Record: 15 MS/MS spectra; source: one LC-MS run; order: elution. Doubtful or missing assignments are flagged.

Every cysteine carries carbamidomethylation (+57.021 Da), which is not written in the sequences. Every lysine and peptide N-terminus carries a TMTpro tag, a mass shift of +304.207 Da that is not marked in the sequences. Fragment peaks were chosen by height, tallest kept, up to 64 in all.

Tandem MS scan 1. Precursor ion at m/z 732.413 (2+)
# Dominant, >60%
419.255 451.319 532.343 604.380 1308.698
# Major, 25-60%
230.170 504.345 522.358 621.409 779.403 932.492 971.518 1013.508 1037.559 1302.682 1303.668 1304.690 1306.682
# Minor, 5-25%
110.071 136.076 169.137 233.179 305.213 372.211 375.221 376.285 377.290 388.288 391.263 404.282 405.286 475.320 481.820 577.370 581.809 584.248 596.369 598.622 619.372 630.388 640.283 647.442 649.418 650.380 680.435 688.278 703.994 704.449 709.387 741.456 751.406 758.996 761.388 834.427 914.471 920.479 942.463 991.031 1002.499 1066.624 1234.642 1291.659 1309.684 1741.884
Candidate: NISCYAK, secure
Share of listed intensity explained: 32% | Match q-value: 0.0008 | Measured neutral mass: 1462.811 Da | Order taken from the database: none
Annotated peaks:
  136.076 imm Y
  305.213 cleaved tag
  391.263 a1
  419.255 b1
  451.319 y1
  504.345 a2
  522.358 y2
  532.343 b2
  619.372 b3
  751.406 a4
  761.388 b4-H2O
  779.403 b4
  914.471 y5-H2O
  932.492 y5
  942.463 b5
  1013.508 b6

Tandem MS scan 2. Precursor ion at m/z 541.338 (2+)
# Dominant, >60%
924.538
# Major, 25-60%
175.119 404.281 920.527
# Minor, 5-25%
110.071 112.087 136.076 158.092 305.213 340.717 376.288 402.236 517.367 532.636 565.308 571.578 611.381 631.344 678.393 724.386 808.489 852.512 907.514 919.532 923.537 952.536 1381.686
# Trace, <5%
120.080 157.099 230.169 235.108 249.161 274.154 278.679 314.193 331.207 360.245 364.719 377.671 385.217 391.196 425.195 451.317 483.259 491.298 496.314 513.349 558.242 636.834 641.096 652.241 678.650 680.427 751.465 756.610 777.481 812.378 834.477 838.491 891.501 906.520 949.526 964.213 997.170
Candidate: VIYAGVR, secure
Share of listed intensity explained: 32% | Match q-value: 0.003 | Measured neutral mass: 1080.661 Da | Order taken from the database: none
Annotated peaks:
  112.087 imm R-NH3
  136.076 imm Y
  158.092 y1-NH3
  175.119 y1
  305.213 cleaved tag
  331.207 y3
  376.288 a1
  385.217 y4-NH3
  391.196 int YAGV
  404.281 b1
  517.367 b2
  565.308 y5
  678.393 y6
  680.427 b3
  751.465 b4
  808.489 b5

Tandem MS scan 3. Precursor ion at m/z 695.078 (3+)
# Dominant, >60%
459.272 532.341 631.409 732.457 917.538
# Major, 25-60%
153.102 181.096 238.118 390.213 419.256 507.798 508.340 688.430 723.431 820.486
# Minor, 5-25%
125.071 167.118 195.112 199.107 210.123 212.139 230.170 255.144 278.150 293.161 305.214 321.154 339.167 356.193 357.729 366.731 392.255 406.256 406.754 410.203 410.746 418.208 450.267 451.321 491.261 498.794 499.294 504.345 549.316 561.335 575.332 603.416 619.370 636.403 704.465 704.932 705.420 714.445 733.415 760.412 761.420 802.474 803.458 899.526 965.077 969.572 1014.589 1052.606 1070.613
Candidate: unidentified
Measured neutral mass: 2082.212 Da

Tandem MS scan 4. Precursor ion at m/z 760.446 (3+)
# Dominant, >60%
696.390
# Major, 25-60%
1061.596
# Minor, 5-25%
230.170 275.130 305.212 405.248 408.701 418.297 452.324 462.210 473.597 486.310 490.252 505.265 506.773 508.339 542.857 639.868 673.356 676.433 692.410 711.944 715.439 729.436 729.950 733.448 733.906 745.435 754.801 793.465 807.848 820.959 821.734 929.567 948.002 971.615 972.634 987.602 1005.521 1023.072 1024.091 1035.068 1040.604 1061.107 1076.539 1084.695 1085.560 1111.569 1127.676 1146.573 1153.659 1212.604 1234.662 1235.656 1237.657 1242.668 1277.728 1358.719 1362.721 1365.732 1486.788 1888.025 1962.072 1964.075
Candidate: no reliable match
Measured neutral mass: 2278.316 Da

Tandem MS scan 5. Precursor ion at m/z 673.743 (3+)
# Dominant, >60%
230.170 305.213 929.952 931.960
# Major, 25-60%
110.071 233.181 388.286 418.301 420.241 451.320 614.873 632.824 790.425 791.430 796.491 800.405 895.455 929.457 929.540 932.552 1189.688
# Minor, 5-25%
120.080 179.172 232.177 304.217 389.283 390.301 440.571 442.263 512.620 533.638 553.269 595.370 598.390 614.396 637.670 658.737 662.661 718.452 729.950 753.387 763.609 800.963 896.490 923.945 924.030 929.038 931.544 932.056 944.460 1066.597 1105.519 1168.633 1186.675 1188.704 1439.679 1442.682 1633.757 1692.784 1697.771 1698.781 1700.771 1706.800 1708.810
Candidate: LQEDKPTFK via the M+1 peak, favoured
Measured neutral mass: 2018.207 Da (M+1 peak)
Annotated peaks:
  120.080 imm F
  305.213 cleaved tag
  390.301 a1
  418.301 b1
  451.320 y1
  598.390 y2
  790.425 b4
  791.430 b4 isotope
  796.491 y4
  800.963 y8(2+)

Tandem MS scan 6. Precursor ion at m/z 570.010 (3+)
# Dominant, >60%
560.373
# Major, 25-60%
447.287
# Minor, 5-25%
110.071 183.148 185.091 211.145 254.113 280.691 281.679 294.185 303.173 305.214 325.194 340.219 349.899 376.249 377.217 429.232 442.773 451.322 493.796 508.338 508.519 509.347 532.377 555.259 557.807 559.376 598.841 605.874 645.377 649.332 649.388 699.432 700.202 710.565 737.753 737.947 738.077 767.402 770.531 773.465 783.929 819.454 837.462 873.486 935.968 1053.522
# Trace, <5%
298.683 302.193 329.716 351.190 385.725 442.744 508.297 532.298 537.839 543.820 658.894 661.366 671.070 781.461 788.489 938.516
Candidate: AALPLTTSDT(-18.01)K, uncertain; else AALPLTTSD(-18.01)TK, outside chance; else AALPLTT(-18.01)SDTK, outside chance; else AALPLTTS(-18.01)DTK, outside chance
Measured neutral mass: 1707.008 Da
Annotated peaks for the first candidate:
  305.214 cleaved tag
  325.194 y3(2+)
  376.249 b1
  447.287 b2
  451.322 y1
  532.377 a3
  560.373 b3
  649.388 y3
  819.454 y5-H2O
  837.462 y5
  938.516 y6

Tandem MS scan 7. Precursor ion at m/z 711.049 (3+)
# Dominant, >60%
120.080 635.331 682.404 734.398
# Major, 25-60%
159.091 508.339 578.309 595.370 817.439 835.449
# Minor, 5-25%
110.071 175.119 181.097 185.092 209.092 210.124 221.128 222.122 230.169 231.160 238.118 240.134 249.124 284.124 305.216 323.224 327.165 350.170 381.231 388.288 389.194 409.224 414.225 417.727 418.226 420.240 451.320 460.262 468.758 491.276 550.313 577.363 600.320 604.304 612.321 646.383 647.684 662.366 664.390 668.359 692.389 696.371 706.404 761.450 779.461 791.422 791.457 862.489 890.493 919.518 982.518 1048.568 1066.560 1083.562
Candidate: not identified
Measured neutral mass: 2130.125 Da

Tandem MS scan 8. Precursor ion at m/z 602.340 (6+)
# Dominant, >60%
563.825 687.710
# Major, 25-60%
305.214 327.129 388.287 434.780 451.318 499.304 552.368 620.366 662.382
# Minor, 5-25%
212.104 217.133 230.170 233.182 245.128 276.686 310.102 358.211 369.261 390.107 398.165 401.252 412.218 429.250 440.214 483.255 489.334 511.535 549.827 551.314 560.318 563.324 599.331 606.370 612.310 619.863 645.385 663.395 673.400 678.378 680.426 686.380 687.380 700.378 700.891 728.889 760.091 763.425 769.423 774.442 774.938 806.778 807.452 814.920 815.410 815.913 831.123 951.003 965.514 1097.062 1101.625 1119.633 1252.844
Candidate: KMEEICGGDKPFLAPNDLQTK via the M+1 peak, secure
Share of listed intensity explained: 67% | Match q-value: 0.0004 | Measured neutral mass: 3607.996 Da (M+1 peak) | Order taken from the database: G8-D9, P11-L13, P15-L18
Annotated peaks:
  212.104 int PN
  217.133 int PF-CO
  245.128 int PF
  276.686 y2(2+)
  305.214 cleaved tag
  327.129 int PND
  358.211 int PFL
  369.261 b1(2+)
  390.107 int CGGD
  398.165 int APND
  429.250 int PFLA
  434.780 b2(2+)
  440.214 int PNDL
  451.318 y1
  499.304 b3(2+)
  551.314 y7-H2O(2+)
  552.368 y2
  560.318 y7(2+)
  563.825 b4(2+)
  599.331 precursor-NH3(6+)
  620.366 b5(2+)
  645.385 int DKP
  662.382 int GGDK
  663.395 y3-NH3
  680.426 y3
  687.710 b10(3+)
  700.378 b6(2+)
  728.889 b7(2+)
  774.442 y11(2+)
  774.938 y11(2+) isotope
  806.778 b13(3+)
  814.920 b9(2+)
  1101.625 y7-H2O
  1119.633 y7

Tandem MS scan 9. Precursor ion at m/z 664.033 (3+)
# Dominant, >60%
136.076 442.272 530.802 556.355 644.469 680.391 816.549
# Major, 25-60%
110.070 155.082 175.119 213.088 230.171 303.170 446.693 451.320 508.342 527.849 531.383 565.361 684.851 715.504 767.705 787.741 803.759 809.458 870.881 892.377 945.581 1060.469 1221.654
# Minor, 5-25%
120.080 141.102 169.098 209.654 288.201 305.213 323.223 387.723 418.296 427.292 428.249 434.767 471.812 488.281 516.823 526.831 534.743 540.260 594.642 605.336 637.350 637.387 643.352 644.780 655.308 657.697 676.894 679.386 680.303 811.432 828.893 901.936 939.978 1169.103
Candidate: LLLATM(+15.99)ESMN(+0.98)GGK, probable
Share of listed intensity explained: 28% | Measured neutral mass: 1989.077 Da | Order taken from the database: M6-S8
Annotated peaks:
  305.213 cleaved tag
  418.296 b1
  451.320 y1
  508.342 y2
  531.383 b2
  565.361 y3
  644.469 b3
  680.391 y4
  715.504 b4
  811.432 y5
  816.549 b5
  945.581 b6-H2O

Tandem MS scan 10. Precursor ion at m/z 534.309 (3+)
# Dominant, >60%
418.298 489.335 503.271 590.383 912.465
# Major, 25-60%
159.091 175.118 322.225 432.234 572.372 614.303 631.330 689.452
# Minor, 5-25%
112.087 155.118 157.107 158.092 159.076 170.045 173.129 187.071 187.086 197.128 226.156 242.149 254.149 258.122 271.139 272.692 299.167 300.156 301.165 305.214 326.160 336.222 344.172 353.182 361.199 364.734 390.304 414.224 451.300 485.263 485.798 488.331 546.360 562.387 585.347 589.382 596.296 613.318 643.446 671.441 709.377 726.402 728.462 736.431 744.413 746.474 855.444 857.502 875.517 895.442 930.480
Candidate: LATVGE(-18.01)LQAAWR, favoured
Measured neutral mass: 1599.905 Da
Annotated peaks:
  112.087 imm R-NH3
  157.107 y1-H2O
  158.092 y1-NH3
  159.091 imm W
  175.118 y1
  242.149 int LQ
  258.122 int AW
  271.139 int QAA
  305.214 cleaved tag
  344.172 y2-NH3
  353.182 int E(-18.01)LQ
  361.199 y2
  390.304 a1
  414.224 y3-H2O
  418.298 b1
  432.234 y3
  485.263 y4-H2O
  489.335 b2
  503.271 y4
  562.387 a3
  572.372 b3-H2O
  590.383 b3
  614.303 y5-NH3
  631.330 y5
  671.441 b4-H2O
  689.452 b4
  728.462 b5-H2O
  744.413 y6
  746.474 b5
  855.444 y7
  857.502 b6
  895.442 y8-NH3
  912.465 y8

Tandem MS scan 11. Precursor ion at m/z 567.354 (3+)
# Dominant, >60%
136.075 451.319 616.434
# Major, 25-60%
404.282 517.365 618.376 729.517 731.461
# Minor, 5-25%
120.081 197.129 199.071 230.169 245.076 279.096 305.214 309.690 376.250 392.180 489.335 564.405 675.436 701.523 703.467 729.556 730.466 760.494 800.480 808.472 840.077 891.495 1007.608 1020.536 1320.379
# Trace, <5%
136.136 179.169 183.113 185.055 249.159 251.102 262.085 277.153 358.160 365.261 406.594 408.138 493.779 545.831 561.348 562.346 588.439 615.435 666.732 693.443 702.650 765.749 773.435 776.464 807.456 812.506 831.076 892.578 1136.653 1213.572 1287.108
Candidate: VLVLYDEIK, uncertain; else VLVLYDELK, uncertain
Measured neutral mass: 1699.040 Da
Annotated peaks for the first candidate:
  136.075 imm Y
  245.076 int DE
  249.159 int LY-CO
  251.102 int YD-CO
  277.153 int LY
  279.096 int YD
  305.214 cleaved tag
  358.160 int DEI
  392.180 int LYD
  404.282 b1
  408.138 int YDE
  451.319 y1
  517.365 b2
  561.348 precursor-H2O(3+)
  564.405 y2
  588.439 a3
  616.434 b3
  675.436 y3-H2O
  693.443 y3
  701.523 a4
  729.517 b4
  808.472 y4
  892.578 b5
  1007.608 b6
  1136.653 b7

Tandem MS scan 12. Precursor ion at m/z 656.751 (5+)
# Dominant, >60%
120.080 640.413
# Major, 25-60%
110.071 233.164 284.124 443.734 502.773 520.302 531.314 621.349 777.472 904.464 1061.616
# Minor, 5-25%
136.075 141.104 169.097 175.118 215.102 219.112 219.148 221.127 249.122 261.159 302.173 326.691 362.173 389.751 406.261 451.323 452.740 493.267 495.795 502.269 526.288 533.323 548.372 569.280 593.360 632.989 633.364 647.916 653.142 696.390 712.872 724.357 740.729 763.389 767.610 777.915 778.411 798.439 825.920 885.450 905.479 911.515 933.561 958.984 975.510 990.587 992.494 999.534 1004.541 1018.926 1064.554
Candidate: TNTPADVFIVFTDNETFAGGVHPAIALR via the M+2 peak, probable
Share of listed intensity explained: 57% | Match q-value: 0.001 | Measured neutral mass: 3278.719 Da (M+2 peak) | Order taken from the database: P4-D6, V7-F8, I9-F17, G20-V21, P23-L27
Annotated peaks:
  110.071 imm H
  120.080 imm F
  169.097 int PA
  175.118 y1
  215.102 int DV
  219.112 int FA
  221.127 int FT-CO
  233.164 int FI-CO
  249.122 int FT
  261.159 int FI
  284.124 int PAD
  406.261 b1
  495.795 y10(2+)
  520.302 b2
  531.314 y11(2+)
  593.360 a3
  621.349 b3
  640.413 y6
  777.472 y7
  825.920 y16-NH3(2+)
  904.464 b6
  933.561 y9
  990.587 y10
  1061.616 y11
  1064.554 y20(2+)

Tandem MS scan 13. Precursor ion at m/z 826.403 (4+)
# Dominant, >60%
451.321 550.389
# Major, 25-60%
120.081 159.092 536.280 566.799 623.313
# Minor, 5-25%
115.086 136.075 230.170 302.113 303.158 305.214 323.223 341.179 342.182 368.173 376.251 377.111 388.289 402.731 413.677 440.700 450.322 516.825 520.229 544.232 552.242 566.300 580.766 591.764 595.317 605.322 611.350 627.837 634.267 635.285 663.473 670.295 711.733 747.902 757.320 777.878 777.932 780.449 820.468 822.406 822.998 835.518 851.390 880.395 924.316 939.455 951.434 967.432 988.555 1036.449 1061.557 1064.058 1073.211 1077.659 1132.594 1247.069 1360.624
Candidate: ACSPCSSQSSSSGICTDFWDLLVK via the M+2 peak, probable
Share of listed intensity explained: 47% | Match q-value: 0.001 | Measured neutral mass: 3301.583 Da (M+2 peak) | Order taken from the database: P4-C5, S7-F18, W19-L21
Annotated peaks:
  120.081 imm F
  159.092 imm W
  302.113 int WD
  305.214 cleaved tag
  376.251 b1
  377.111 int CTD
  451.321 y1
  536.280 b2
  550.389 y2
  595.317 a3
  623.313 b3
  663.473 y3
  880.395 b5
  967.432 b6
  1036.449 b7-H2O
  1077.659 y6

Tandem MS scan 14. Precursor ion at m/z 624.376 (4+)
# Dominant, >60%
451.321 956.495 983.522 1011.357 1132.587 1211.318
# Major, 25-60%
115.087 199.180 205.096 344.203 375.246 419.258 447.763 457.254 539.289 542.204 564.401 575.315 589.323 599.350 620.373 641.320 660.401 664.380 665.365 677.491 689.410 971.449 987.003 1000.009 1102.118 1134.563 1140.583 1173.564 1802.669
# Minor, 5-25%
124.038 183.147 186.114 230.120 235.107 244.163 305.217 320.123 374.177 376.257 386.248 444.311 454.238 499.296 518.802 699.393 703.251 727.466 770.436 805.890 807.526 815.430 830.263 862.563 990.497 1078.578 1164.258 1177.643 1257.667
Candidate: NLQTSTEVGLIEQVLLK via the M+1 peak, probable
Share of listed intensity explained: 13% | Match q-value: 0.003 | Measured neutral mass: 2493.475 Da (M+1 peak) | Order taken from the database: L2-Q3, T4-E7, G9-V14
Annotated peaks:
  305.217 cleaved tag
  419.258 b1
  451.321 y1
  564.401 y2
  660.401 b3
  677.491 y3
  1078.578 b7
  1177.643 b8

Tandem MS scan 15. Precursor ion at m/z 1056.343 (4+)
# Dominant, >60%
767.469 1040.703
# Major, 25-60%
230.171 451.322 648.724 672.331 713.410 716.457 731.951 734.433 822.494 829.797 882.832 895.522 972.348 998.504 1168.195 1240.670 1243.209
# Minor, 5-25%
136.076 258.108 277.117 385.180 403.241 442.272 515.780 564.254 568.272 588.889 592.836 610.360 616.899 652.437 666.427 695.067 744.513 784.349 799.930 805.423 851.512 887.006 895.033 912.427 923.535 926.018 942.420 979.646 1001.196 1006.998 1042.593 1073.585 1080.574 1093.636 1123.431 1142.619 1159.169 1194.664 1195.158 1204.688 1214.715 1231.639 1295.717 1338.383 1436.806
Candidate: ELKPVGVMAPASGPASTDAVSALLEQTAVELEK via the M+1 peak, probable
Share of listed intensity explained: 28% | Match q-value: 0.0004 | Measured neutral mass: 4221.343 Da (M+1 peak) | Order taken from the database: E1-K3, P4-G6, P10-A11, P14-A19, V20-Q26, T27-V29, E30-E32
Annotated peaks:
  403.241 y4-NH3(2+)
  451.322 y1
  616.899 b6(2+)
  666.427 b7(2+)
  731.951 b8(2+)
  767.469 b9(2+)
  822.494 y4
  851.512 b11(2+)
  895.033 b12(2+)
  923.535 b13(2+)
  979.646 b3
  1042.593 b16-NH3(2+)
  1093.636 y7
  1194.664 b19(2+)
  1195.158 b19(2+) isotope
  1204.688 y8-NH3

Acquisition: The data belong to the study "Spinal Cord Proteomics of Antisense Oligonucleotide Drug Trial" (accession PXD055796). The sample material stems from Homo sapiens. Sample details: run type: fraction series; material: spinal cord tissue; extract: high-pH reversed-phase peptide fraction; fraction: 06. Protease for the digest: trypsin. Spectra were recorded on Orbitrap Astral using HCD fragmentation.